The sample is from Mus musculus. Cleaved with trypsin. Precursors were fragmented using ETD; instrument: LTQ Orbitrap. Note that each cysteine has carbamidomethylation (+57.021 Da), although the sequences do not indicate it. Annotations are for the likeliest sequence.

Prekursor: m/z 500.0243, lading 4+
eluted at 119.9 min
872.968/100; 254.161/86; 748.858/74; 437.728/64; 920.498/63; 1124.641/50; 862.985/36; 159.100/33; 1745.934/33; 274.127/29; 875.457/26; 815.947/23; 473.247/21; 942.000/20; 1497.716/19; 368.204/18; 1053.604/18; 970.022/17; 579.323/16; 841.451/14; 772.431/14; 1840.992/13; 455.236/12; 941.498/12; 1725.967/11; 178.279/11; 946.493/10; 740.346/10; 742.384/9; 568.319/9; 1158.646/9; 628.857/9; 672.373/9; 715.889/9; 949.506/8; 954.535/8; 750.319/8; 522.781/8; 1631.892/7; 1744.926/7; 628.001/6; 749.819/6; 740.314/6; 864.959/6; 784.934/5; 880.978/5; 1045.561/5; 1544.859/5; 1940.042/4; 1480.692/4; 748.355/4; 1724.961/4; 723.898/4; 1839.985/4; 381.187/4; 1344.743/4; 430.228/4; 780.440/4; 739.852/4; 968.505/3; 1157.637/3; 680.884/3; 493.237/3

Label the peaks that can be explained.
159.100 z1+ +R, 274.127 z2+ +D, 430.228 z3+ +R, 381.187 z6++ +TTE, 437.728 z7++ +L, 473.247 z8++ +A, 522.781 z9++ +V, 1157.637 z10+ +L, 579.323 z10++, 628.857 z11++ +V, 672.373 z12++ +S, 715.889 z13++ +S, 772.431 z14++ +L, 815.947 z15++ +S, 1744.926 z16+ +N, 872.968 z16++, 941.498 z17++ +H, 628.001 z17+++, 254.161 c2+ +VH, 368.204 c3+ +N, 455.236 c4+ +S, 568.319 c5+ +L, 742.384 c7+ +SS, 841.451 c8+ +V, 954.535 c9+ +L, 1053.604 c10+ +V, 1124.641 c11+ +A, 784.934 c15++, 1724.961 c16+ +R, 862.985 c16++, 1839.985 c17+ +D, 920.498 c17++, 875.457 z7+H+, 946.493 z8+H+, 1045.561 z9+H+, 1158.646 z10+H+, 1344.743 z12+H+, 1544.859 z14+H+, 1631.892 z15+H+, 1745.934 z16+H+, 942.000 z17++ iso1

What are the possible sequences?
VHNSLSSVLVALTTERDR (confidence 0.99)

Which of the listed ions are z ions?
z1, z2, z3, z6, z7, z8, z9, z10, z11, z12, z13, z14, z15, z16 and z17.

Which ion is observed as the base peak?
The ion z16++ gives the peak at m/z 872.968; it corresponds to the last 16 residues (NSLSSVLVALTTERDR), charge 2+.

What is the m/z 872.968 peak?
That's z16++ at m/z 872.968, in other words the last 16 residues (NSLSSVLVALTTERDR), charge 2+.